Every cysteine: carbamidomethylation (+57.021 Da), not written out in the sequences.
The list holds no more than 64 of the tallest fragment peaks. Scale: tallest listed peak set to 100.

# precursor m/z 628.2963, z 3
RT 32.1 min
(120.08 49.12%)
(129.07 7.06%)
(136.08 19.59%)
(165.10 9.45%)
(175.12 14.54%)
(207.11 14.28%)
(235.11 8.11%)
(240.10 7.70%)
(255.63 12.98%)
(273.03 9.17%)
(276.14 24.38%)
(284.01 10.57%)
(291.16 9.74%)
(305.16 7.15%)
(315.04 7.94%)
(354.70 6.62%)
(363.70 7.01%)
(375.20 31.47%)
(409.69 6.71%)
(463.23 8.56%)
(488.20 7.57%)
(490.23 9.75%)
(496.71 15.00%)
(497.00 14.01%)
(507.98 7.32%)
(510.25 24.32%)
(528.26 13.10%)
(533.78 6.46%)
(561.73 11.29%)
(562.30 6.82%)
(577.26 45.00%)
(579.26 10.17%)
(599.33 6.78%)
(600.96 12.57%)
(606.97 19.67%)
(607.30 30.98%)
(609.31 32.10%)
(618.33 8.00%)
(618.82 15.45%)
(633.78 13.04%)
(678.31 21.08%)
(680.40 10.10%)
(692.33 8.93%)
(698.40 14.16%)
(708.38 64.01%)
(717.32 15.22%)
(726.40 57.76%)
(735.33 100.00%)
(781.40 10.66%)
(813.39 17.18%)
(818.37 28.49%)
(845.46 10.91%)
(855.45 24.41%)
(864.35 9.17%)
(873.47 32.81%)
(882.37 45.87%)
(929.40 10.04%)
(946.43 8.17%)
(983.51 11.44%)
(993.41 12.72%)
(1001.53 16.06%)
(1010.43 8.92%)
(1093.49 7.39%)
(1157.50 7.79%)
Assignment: EQNRVVFQM[+15.9949]GTSDAER
Assignment confidence: 0.90
Chemical formula: C76H123N25O29S
Intensity explained: 76%
Protein: tRNA-dihydrouridine(20) synthase [NAD(P)+]-like (DUS2, Q9NX74)
Protein's organism: Homo sapiens
Stretches of unproven order: E1-Q2, N3-R4, A14-E15
Fragment ions: 175.12 [y1], 375.20 [y3], 490.23 [y4], 577.26 [y5], 678.31 [y6], 735.33 [y7], 882.37 [y8], 1010.43 [y9], 1157.50 [y10], 579.26 [y10^2], 813.39 [y14^2], 528.26 [b4], 726.40 [b6], 363.70 [b6^2], 873.47 [b7], 1001.53 [b8], 717.32 [y7-H2O], 818.37 [y8-CH4SO], 864.35 [y8-H2O], 946.43 [y9-CH4SO], 993.41 [y9-NH3], 496.71 [y9-H2O^2], 781.40 [y14-CH4SO^2], 240.10 [b2-H2O], 510.25 [b4-H2O], 255.63 [b4-H2O^2], 609.31 [b5-H2O], 305.16 [b5-H2O^2], 708.38 [b6-H2O], 354.70 [b6-H2O^2], 855.45 [b7-H2O], 983.51 [b8-H2O], 698.40 [a6], 606.97 [parent-CH4SO^3], 276.14 [FQ internal], 120.08 [F immonium], 607.30 [parent-CH4SO^3 isotope]

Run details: Taxonomy: Homo sapiens. Proteolysis was carried out with trypsin. Which fragmentation method? HCD.